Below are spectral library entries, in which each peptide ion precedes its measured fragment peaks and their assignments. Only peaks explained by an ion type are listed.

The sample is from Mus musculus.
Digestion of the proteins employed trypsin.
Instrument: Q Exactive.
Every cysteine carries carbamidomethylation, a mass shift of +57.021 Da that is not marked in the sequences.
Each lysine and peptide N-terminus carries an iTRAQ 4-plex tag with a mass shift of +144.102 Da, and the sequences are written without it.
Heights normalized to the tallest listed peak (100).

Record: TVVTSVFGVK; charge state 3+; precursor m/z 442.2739
(120.081, 100.0) "F immonium"
(145.108, 33.2) "cleaved tag"
(187.108, 4.0) "int. SV"
(205.097, 4.0) "int. FG"
(246.157, 9.0) "b1"
(291.215, 65.5) "y1"
(345.225, 26.0) "b2"
(390.283, 15.8) "y2"
(416.298, 5.1) "a3"
(444.293, 19.8) "b3"
(447.305, 45.8) "y3"
(527.331, 16.4) "b4-H2O"
(545.343, 5.3) "b4"
(594.374, 18.8) "y4"
(614.364, 19.2) "b5-H2O"
(632.374, 5.5) "b5"
(713.429, 7.0) "b6-H2O"
Confidence in the match: firm

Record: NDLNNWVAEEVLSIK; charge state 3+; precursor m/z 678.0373
(102.055, 8.9) "E immonium"
(145.109, 11.7) "cleaved tag"
(159.092, 78.2) "W immonium"
(171.113, 7.0) "int. VA"
(173.092, 6.5) "int. AE-CO"
(201.087, 24.8) "int. AE"
(201.125, 6.7) "int. LS"
(229.118, 8.2) "int. DL"
(241.082, 7.5) "int. EE-H2O"
(259.092, 7.9) "int. EE"
(291.215, 100.0) "y1"
(330.130, 16.1) "int. AEE"
(374.180, 20.7) "b2"
(404.299, 47.8) "y2"
(473.319, 8.3) "y3-H2O"
(487.262, 17.6) "b3"
(491.331, 66.4) "y3"
(601.309, 24.4) "b4"
(604.416, 52.3) "y4"
(703.482, 8.4) "y5"
(715.348, 83.9) "b5"
(873.436, 19.2) "a6"
(901.427, 42.1) "b6"
(1000.493, 25.8) "b7"
(1032.605, 10.5) "y8"
(1071.531, 14.4) "b8"
Confidence in the match: firm